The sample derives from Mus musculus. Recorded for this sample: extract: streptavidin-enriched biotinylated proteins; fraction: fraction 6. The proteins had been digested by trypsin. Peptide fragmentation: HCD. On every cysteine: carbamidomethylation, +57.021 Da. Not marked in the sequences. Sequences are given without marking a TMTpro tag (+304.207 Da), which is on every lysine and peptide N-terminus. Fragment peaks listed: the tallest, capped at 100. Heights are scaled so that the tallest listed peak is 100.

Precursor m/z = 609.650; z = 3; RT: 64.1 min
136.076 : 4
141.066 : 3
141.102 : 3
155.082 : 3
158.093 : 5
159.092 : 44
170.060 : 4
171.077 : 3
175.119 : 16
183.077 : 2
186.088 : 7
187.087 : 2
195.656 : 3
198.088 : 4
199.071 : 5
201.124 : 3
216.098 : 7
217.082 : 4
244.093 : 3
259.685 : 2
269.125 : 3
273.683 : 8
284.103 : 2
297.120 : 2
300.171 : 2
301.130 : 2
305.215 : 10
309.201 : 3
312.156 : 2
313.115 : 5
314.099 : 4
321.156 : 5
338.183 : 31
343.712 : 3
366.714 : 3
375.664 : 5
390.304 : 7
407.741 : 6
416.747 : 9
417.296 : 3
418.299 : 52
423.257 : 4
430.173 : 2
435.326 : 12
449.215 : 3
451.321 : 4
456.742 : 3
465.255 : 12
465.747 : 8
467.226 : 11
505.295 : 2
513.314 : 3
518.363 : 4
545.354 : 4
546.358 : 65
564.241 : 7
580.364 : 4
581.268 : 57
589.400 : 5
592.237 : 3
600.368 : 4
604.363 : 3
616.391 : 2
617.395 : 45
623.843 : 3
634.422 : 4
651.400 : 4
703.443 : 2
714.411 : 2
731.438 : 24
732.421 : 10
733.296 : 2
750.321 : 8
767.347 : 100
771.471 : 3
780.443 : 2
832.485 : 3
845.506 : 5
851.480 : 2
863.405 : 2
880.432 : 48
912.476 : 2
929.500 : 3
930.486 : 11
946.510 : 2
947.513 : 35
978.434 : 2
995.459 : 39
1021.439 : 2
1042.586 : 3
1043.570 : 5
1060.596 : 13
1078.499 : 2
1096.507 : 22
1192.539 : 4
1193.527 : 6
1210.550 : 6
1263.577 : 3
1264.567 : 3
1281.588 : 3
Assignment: LQANTDLWNEYR [99%]
PTMs: only the fixed ones
Chemical formula: C75[13C]7H124N20[15N]2O25
Intensity explained: 81%
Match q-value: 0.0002
Source protein: EPM2A-interacting protein 1 (Epm2aip1, Q8VEH5)
Residues: 511-522
Protein's organism: Mus musculus
Neutral mass: 1825.928 Da
Matched peaks: y5+ (767.35), b2+ (546.36), y4+ (581.27), b1+ (418.30), y6+ (880.43), b3+ (617.40), immonium W (159.09), y7+ (995.46), b6+ (947.51), y2+ (338.18), b4+ (731.44), y8+ (1096.51), y1+ (175.12), b7+ (1060.60), b6-NH3+ (930.49), y3+ (467.23), cleaved tag (305.22), y5-NH3+ (750.32), internal-AN (186.09), a1+ (390.30), y4-NH3+ (564.24), internal-NT (216.10), y9+ (1210.55), y9-NH3+ (1193.53), b7-NH3+ (1043.57), y5-NH3++ (375.66), y1-NH3+ (158.09), y2-NH3+ (321.16), a3+ (589.40), internal-TD-H2O (199.07), y9-H2O+ (1192.54), internal-NT-H2O (198.09), a2+ (518.36), b3-NH3+ (600.37), internal-TD (217.08), immonium Y (136.08), y3-H2O+ (449.22), y10+ (1281.59), b6-H2O+ (929.50), y10-NH3+ (1264.57), b7-H2O+ (1042.59), b5+ (832.49), internal-NE (244.09), y10-H2O+ (1263.58), b4-NH3+ (714.41), internal-WN (301.13), y8-H2O+ (1078.50), y6-NH3+ (863.41), y7-NH3+ (978.43), a4+ (703.44), internal-LW (300.17), internal-WNE (430.17)